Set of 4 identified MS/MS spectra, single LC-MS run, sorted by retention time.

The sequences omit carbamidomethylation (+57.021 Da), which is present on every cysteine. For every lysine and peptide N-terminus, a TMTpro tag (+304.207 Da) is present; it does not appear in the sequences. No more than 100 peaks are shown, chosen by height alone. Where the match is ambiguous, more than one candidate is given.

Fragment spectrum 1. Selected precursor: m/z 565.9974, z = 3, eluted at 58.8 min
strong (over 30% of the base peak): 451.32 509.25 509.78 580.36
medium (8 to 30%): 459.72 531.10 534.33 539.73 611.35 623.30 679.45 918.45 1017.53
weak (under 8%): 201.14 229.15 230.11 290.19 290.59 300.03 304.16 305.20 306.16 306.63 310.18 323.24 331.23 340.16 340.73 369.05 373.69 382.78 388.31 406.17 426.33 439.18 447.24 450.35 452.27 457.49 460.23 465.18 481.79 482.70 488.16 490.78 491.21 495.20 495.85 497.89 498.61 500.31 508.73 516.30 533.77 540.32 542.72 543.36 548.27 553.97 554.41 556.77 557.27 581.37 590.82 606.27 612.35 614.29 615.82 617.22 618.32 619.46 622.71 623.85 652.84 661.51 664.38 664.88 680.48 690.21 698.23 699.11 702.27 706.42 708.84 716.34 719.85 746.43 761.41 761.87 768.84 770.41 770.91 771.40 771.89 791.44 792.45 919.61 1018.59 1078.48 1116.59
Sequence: QLAEGDVVEK (prob. 0.99)
Marked peaks: 451.32 (y1); 452.27 (y1+i); 459.72 (b6^2); 500.31 (b7-H2O^2); 509.25 (b7^2); 540.32 (y7^2); 580.36 (y2); 581.37 (y2+i); 623.30 (b9^2); 661.51 (y3-H2O); 679.45 (y3); 680.48 (y3+i); 918.45 (b6); 919.61 (b6+i); 1017.53 (b7); 1018.59 (b7+i)

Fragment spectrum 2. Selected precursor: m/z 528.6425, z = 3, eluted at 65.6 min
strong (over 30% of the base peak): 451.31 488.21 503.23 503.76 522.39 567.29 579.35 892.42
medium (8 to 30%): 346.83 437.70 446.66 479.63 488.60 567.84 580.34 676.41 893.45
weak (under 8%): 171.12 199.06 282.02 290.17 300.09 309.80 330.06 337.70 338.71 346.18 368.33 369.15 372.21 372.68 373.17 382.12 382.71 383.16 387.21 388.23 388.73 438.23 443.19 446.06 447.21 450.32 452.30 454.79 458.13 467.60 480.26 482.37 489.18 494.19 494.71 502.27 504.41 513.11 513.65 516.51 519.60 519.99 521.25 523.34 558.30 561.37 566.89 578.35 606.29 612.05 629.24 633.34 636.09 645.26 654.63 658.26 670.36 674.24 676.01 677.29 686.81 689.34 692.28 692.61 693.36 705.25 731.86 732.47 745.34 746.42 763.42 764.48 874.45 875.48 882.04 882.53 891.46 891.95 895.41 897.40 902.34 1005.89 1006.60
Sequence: EELSELGAK (prob. 0.99)
Marked peaks: 346.83 (y4^2); 373.17 (b4-H2O^2); 437.70 (b5-H2O^2); 446.66 (b5^2); 451.31 (y1); 452.30 (y1+i); 454.79 (y6^2); 503.23 (b6^2); 522.39 (y2); 523.34 (y2+i); 561.37 (y3-H2O); 567.29 (b8^2); 579.35 (y3); 580.34 (y3+i); 676.41 (b3); 677.29 (b3+i); 763.42 (b4); 764.48 (b4+i); 874.45 (b5-H2O); 875.48 (b5-H2O+i); 892.42 (b5); 893.45 (b5+i)

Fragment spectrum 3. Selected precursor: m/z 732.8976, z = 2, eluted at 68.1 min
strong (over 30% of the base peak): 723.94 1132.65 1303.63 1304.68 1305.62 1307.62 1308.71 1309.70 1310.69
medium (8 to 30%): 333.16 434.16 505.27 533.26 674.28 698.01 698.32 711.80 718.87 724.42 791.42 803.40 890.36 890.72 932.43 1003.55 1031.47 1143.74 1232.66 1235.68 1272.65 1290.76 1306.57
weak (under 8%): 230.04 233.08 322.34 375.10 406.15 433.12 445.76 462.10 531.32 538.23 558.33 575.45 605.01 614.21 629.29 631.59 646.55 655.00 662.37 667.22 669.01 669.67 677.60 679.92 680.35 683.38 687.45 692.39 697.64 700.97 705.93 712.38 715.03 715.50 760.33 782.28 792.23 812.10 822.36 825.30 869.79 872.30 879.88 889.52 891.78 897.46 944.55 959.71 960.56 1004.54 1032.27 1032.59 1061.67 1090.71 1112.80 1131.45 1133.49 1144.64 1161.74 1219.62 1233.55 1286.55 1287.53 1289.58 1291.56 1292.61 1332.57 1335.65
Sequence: EVEEVLESAR (prob. 0.99)
Marked peaks: 333.16 (y3); 406.15 (a1); 434.16 (b1); 462.10 (y4); 505.27 (a2); 533.26 (b2); 558.33 (y5-NH3); 662.37 (b3); 674.28 (y6); 723.94 (p-H2O^2); 791.42 (b4); 792.23 (b4+i); 803.40 (y7); 890.36 (b5); 932.43 (y8); 1003.55 (b6); 1004.54 (b6+i); 1031.47 (y9); 1132.65 (b7); 1133.49 (b7+i); 1219.62 (b8); 1272.65 (b9-H2O); 1290.76 (b9)

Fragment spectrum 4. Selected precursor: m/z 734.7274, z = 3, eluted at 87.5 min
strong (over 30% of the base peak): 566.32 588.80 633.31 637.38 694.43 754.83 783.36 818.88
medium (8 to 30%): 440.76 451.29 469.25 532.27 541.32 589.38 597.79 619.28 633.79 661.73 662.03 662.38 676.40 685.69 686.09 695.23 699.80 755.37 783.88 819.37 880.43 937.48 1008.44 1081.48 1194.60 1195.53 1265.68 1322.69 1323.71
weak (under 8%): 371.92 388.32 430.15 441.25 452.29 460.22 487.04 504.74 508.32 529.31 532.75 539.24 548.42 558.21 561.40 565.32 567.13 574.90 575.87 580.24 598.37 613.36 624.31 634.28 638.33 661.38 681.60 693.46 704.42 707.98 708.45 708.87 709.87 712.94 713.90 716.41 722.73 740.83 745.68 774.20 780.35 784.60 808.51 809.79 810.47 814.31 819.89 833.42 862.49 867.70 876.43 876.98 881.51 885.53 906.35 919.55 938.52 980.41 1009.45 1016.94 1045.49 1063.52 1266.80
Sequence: LNEGDFTIAGWGADK (prob. 0.99)
Marked peaks: 440.76 (y5^2); 451.29 (y1); 452.29 (y1+i); 469.25 (y6^2); 504.74 (y7^2); 532.27 (b2 or b7-H2O^2); 541.32 (b7^2); 561.40 (y8^2); 566.32 (y2); 567.13 (y2+i); 588.80 (b8-H2O^2); 597.79 (b8^2); 619.28 (y3-H2O); 633.79 (b9^2); 637.38 (y3); 638.33 (y3+i); 661.38 (b3); 661.73 (b10^2); 676.40 (y4-H2O or y10-H2O^2); 685.69 (y10^2); 694.43 (y4); 695.23 (y4+i); 754.83 (b11^2); 783.36 (b12^2); 818.88 (b13^2); 833.42 (b5); 862.49 (y5-H2O); 876.43 (b14^2); 880.43 (y5); 881.51 (y5+i); 937.48 (y6); 938.52 (y6+i); 980.41 (b6); 1008.44 (y7); 1009.45 (y7+i); 1063.52 (b7-H2O); 1081.48 (b7); 1194.60 (b8); 1195.53 (b8+i); 1265.68 (b9); 1266.80 (b9+i); 1322.69 (b10); 1323.71 (b10+i)

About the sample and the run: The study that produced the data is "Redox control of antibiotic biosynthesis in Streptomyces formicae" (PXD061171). Organism(s): Streptomyces formicae. Experimental condition: material: whole-cell biomass; medium: SFM agar; time: 5 days growth. The enzyme used for digestion was trypsin. Acquired on Orbitrap Eclipse with CID. MS2 resolution: low (0.5 m/z tolerance).